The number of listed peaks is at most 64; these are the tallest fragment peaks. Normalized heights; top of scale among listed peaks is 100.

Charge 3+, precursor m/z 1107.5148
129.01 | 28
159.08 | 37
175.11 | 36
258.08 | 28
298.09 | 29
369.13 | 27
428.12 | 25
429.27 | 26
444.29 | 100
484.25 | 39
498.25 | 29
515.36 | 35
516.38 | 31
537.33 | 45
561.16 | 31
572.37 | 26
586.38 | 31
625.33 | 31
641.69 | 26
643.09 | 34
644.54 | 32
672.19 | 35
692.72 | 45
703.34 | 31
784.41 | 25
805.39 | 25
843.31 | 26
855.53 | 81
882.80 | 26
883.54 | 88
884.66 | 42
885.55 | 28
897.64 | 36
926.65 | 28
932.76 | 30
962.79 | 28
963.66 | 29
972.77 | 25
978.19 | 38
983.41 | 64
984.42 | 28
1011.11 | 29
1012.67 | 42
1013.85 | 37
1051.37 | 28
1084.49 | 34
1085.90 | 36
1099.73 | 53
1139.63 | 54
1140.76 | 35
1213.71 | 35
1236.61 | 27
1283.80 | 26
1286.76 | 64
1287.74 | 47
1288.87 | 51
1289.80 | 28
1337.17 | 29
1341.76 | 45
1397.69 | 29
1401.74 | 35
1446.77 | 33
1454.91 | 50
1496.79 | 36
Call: KNEEAEAQAAGSIFSFWGGGAEAEPAEAAPAEK
Confidence: 90%
Other candidates: none close
Formula: C145H214N38O52 | Error: -1.3 ppm | Cleavages seen: 11 of 32 | Source protein: G protein gamma domain-containing protein (TGME49_252880, S8FDT0) | Residues: 2678-2710 | Taxon: Toxoplasma gondii | Observed mass: 3319.523 Da
Matched peaks:
y4 444.29
y5 515.36
y6 586.38
y9 883.54
y10 1012.67
y13 1283.80
y15 1397.69
y16 1454.91
b5 572.37
b11 1099.73
b14 1446.77
b18^2+ 962.79
imm(W) 159.08
y9 M+1 884.66

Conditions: Organism: Toxoplasma gondii. The protease used was trypsin. Which instrument? Orbitrap Eclipse. Fragment tolerance: 0.5 m/z.